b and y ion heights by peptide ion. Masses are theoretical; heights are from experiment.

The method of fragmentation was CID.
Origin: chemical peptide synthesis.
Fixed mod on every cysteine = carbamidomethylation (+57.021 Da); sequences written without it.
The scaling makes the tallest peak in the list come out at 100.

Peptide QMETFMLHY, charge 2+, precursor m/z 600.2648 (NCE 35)
(563.265 100) y4; (509.728 47) b8^2
(710.333 47) y5; (432.224 36) y3
(319.140 30) y2; (811.381 27) y6
(940.423 21) y7; (389.149 7) b3
(470.715 6) y7^2; (1018.448 6) b8
(182.081 5) y1; (881.390 4) b7
(260.106 3) b2; (490.197 3) b4
(355.670 2) y5^2; (536.236 2) y8^2

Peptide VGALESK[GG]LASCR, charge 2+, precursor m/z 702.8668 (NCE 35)
(422.182 100) y3; (935.473 96) y7
(493.219 82) y4; (606.303 74) y5
(983.552 66) b9; (1064.515 57) y8
(912.515 41) b8; (589.303 34) y9^2
(848.441 33) y6; (799.431 27) b7
(624.822 26) y10^2; (653.333 19) y11^2
(335.150 18) y2; (1070.584 14) b10
(1230.615 11) b11; (424.724 9) y6^2
(470.261 9) b5; (228.134 7) b3
(341.218 7) b4; (468.240 6) y7^2
(532.761 6) y8^2; (1177.599 6) y9
(557.293 5) b6; (456.761 2) b8^2
(535.796 2) b10^2; (400.219 1) b7^2
(492.280 1) b9^2

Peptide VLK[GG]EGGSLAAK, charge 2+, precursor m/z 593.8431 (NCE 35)
(487.767 100) y9^2; (732.389 47) y8
(455.298 31) b3; (544.309 27) y10^2
(603.346 27) y7; (974.527 18) y9
(584.340 14) b4; (969.536 5) b9
(1040.573 5) b10; (546.325 4) y6
(218.150 3) y2; (289.187 3) y3
(898.499 3) b8; (213.160 2) b2
(402.271 2) y4; (489.303 2) y5
(641.362 2) b5

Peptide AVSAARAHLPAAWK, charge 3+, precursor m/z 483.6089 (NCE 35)
(639.857 100) y12^2; (572.319 14) y5
(439.254 12) b9^2; (596.341 10) y11^2
(382.712 7) b8^2; (171.113 4) b2
(286.663 4) y5^2; (560.822 2) y10^2
(685.403 2) y6; (764.416 2) b8
(343.205 1) y6^2; (475.266 1) y4
(558.817 1) b12^2; (651.857 1) b13^2
(877.500 1) b9

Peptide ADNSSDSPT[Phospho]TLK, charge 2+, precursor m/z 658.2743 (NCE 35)
(639.311 100) y5; (726.343 83) y6
(928.402 83) y8; (565.242 80) y10^2
(841.370 69) y7; (590.205 58) b6
(1015.434 39) y9; (388.146 33) b4
(622.756 31) y11^2; (677.237 31) b7
(542.259 28) y4; (475.178 19) b5
(301.114 18) b3; (361.245 17) y3
(1169.436 15) b11; (260.197 13) y2
(508.221 9) y9^2; (955.304 9) b9
(1129.477 8) y10; (464.705 7) y8^2
(774.290 5) b8; (1056.352 5) b10
(421.189 3) y7^2; (187.071 2) b2

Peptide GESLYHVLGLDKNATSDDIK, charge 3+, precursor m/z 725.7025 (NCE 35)
(958.455 100) b18^2; (894.960 40) y16^2
(813.428 36) y15^2; (951.502 21) y17^2
(863.411 18) y8; (749.368 16) y7
(678.330 15) y6; (695.365 14) y13^2
(713.870 14) b13^2; (786.378 14) b7
(899.462 14) b8; (260.197 12) y2
(900.942 12) b17^2; (1014.997 11) b19^2
(744.899 10) y14^2; (1184.595 9) b11
(1069.568 8) b10; (496.256 7) y9^2
(638.823 7) y12^2; (687.310 7) b6
(956.484 5) b9; (375.224 4) y3
(577.283 4) y5; (610.312 4) y11^2
(656.848 4) b12^2; (799.912 4) b15^2
(274.103 3) b3; (387.187 3) b4
(550.251 3) b5; (553.770 3) y10^2
(843.428 3) b16^2; (991.505 3) y9
(490.251 2) y4; (995.018 2) y18^2
(1106.532 2) y10; (1312.690 2) b12
(432.209 1) y8^2; (535.287 1) b10^2
(1059.539 1) y19^2; (1276.638 1) y12
(1389.722 1) y13

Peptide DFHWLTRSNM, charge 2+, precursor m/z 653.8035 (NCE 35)
(907.445 100) y7; (522.756 98) y8^2
(721.366 70) y6; (596.290 51) y9^2
(400.162 44) b3; (608.282 42) y5
(579.278 26) b9^2; (586.241 25) b4
(699.325 20) b5; (507.234 15) y4
(956.474 11) b7; (478.741 7) b7^2
(800.373 7) b6; (400.690 6) b6^2
(1044.504 6) y8; (1043.506 5) b8
(351.133 2) y3; (264.101 1) y2
(1157.549 1) b9

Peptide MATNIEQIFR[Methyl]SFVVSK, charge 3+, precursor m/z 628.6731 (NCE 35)
(841.467 100) y14^2; (677.380 64) y11^2
(876.986 44) y15^2; (790.943 27) y13^2
(733.922 21) y12^2; (612.859 14) y10^2
(579.350 10) y5; (492.287 6) y8^2
(531.260 5) b5; (666.382 4) y6
(203.085 3) b2; (609.819 3) b10^2
(869.453 3) b15^2; (304.133 2) b3
(418.753 2) y7^2; (548.829 2) y9^2
(418.175 1) b4; (776.403 1) b13^2

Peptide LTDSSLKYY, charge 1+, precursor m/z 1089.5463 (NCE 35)
(908.472 100) b8; (617.314 14) b6
(745.409 14) b7; (760.388 12) y6
(473.239 10) y3; (504.230 4) b5
(875.415 4) y7; (586.324 3) y4
(673.356 2) y5; (345.145 1) y2
(417.198 1) b4

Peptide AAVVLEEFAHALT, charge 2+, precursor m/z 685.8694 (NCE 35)
(626.340 100) b12^2; (569.798 38) b11^2
(1138.589 38) b11; (534.280 18) b10^2
(1067.552 3) b10; (441.246 2) y4
(512.283 2) y5; (650.351 2) y12^2
(659.351 2) y6; (712.388 2) b7
(930.493 2) b9; (1251.673 2) b12
(454.302 1) b5; (565.298 1) y10^2
(583.345 1) b6; (614.832 1) y11^2
(859.456 1) b8; (917.436 1) y8

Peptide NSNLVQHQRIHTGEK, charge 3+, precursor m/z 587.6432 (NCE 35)
(780.424 100) y13^2; (807.908 76) b14^2
(553.297 50) y9^2; (666.860 50) y11^2
(723.402 33) y12^2; (617.326 26) y10^2
(539.281 17) b9^2; (484.767 16) y8^2
(714.876 13) b12^2; (823.940 13) y14^2
(202.082 10) b2; (429.209 10) b4
(316.125 7) b3; (743.387 7) b13^2
(528.278 6) b5; (571.283 6) y5
(420.738 4) y7^2; (434.225 4) y4
(656.336 4) b6; (664.353 4) b11^2
(684.367 4) y6; (793.395 4) b7
(276.155 1) y2; (333.177 1) y3

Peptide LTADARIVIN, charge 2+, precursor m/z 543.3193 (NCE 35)
(871.500 100) y8; (614.398 97) y5
(685.436 50) y6; (472.240 40) b5
(800.462 38) y7; (215.139 31) b2
(401.203 24) b4; (436.253 10) y8^2
(486.777 10) y9^2; (972.547 9) y9
(371.216 5) b7^2; (343.221 3) y6^2
(458.297 3) y4; (477.293 3) b9^2
(286.176 2) b3; (628.341 2) b6

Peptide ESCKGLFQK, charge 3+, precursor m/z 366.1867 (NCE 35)
(422.240 100) y3; (211.624 15) y3^2
(268.166 6) y4^2; (275.171 5) y2
(535.324 5) y4; (296.676 3) y5^2
(360.724 3) y6^2; (440.739 3) y7^2
(147.113 2) y1; (592.345 2) y5
(475.724 1) b8^2

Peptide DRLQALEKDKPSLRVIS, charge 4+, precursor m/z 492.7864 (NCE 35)
(474.303 100) y4; (584.315 89) b5
(621.699 79) b16^3; (636.370 56) y11^2
(599.333 38) b10^2; (386.240 25) y7^2
(462.277 21) y12^3; (571.848 21) y10^2
(692.912 19) y12^2; (513.278 16) b4
(535.285 16) b9^2; (550.981 16) b14^3
(771.472 16) y7; (674.420 14) y6
(587.388 12) y5; (618.370 12) y16^3
(728.430 12) y13^2; (432.242 11) b11^3
(697.399 11) b6; (450.287 10) y8^2
(413.725 9) b7^2; (485.956 9) y13^3
(826.442 9) b7; (381.568 7) y10^3
(461.253 7) b12^3; (566.337 7) y15^3
(385.219 6) b3; (507.801 6) y9^2
(257.143 5) b4^2; (272.135 5) b2
(292.661 5) b5^2; (219.134 4) y2
(424.582 4) y11^3; (337.713 2) y6^2
(357.193 2) b9^3; (399.891 2) b10^3
(647.859 2) b11^2; (899.567 2) y8
(954.537 2) b8; (349.203 1) b6^2
(528.642 1) y14^3; (792.459 1) y14^2
(1014.594 1) y9; (1069.564 1) b9